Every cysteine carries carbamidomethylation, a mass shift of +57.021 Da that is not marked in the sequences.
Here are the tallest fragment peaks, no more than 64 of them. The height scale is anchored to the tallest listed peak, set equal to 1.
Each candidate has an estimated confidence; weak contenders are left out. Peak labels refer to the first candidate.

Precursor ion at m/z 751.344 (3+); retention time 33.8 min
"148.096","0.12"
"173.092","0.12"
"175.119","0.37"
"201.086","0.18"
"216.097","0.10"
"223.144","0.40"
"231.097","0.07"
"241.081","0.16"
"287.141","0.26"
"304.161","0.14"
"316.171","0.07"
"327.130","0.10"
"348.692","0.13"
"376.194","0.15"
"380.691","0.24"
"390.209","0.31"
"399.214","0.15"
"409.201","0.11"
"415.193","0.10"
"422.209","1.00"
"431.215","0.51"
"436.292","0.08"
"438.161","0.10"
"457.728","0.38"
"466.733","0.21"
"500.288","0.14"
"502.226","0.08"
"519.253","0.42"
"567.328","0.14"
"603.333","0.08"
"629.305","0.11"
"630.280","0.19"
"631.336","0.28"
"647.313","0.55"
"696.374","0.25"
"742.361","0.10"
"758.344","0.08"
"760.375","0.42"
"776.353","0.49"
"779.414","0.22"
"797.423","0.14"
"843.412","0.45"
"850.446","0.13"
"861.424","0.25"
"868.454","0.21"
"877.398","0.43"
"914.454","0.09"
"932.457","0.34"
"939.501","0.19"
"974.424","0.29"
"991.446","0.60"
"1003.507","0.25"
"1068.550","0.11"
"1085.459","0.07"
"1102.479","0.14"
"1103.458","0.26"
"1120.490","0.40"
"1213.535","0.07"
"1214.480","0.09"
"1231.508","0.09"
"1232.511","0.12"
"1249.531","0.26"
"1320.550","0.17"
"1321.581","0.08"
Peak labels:
ion	m/z
y1	175.12
y2	304.16
y4	519.25
y5	647.31
y6	776.35
y7	877.40
y8	991.45
y9	1120.49
y10	1249.53
y11	1320.55
b4	500.29
b5	631.34
b5^2	316.17
b6	760.38
b6^2	380.69
b7	861.42
b7^2	431.22
b8	932.46
b8^2	466.73
b9	1003.51
y3-17	415.19
y4-17	502.23
y5-18	629.31
y5-17	630.28
y6-18	758.34
y8-17	974.42
y9-18	1102.48
y9-17	1103.46
y10-18	1231.51
y10-17	1232.51
b4-64	436.29
b6-64	696.37
b6-18	742.36
b7-64	797.42
b7-18	843.41
b7-18^2	422.21
b8-18	914.45
b8-18^2	457.73
b9-64	939.50
a5	603.33
int TA	173.09
int AE	201.09
int NT	216.10
int ET	231.10
Suggested sequence: [Dimethyl]-M[Oxidation]K[Dimethyl]PAMETAAEENTEQSQER, favoured or [Dimethyl]-MK[Dimethyl]PAM[Oxidation]ETAAEENTEQSQER, outside chance
The fragments leave the site open.
Observed mass: 2251.010 Da

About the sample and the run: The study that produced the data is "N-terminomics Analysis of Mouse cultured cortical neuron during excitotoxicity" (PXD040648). The specimen is from Mus musculus. For digestion, trypsin was used. Instrument used: LTQ Orbitrap. Fragmentation used: HCD.